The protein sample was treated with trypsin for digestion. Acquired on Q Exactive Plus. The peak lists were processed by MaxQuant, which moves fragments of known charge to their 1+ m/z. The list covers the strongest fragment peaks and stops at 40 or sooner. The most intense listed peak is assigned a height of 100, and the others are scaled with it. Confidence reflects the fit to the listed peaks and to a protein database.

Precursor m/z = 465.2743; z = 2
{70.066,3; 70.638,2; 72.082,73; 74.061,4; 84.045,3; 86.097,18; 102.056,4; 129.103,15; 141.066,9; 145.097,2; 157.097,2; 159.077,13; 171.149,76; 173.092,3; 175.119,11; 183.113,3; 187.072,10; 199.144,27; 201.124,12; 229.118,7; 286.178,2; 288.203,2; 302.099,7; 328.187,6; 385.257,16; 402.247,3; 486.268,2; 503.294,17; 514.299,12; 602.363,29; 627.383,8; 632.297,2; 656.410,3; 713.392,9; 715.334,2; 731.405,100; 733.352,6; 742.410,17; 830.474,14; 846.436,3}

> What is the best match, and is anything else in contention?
{"VVEVTNLR": "very high"}

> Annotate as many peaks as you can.
immonium V	72.082
immonium T	74.061
immonium E-H2O	84.045
immonium L/I	86.097
immonium E	102.056
a2	171.149
y1	175.119
int. VT-H2O	183.113
b2	199.144
int. VT	201.124
int. VE	229.118
y2	288.203
b3	328.187
y3	402.247
y4-NH3	486.268
y4	503.294
y5	602.363
y6-H2O	713.392
y6	731.405
y7	830.474

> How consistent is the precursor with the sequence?
With a calculated m/z of 465.2744, the error comes to -0.1 ppm.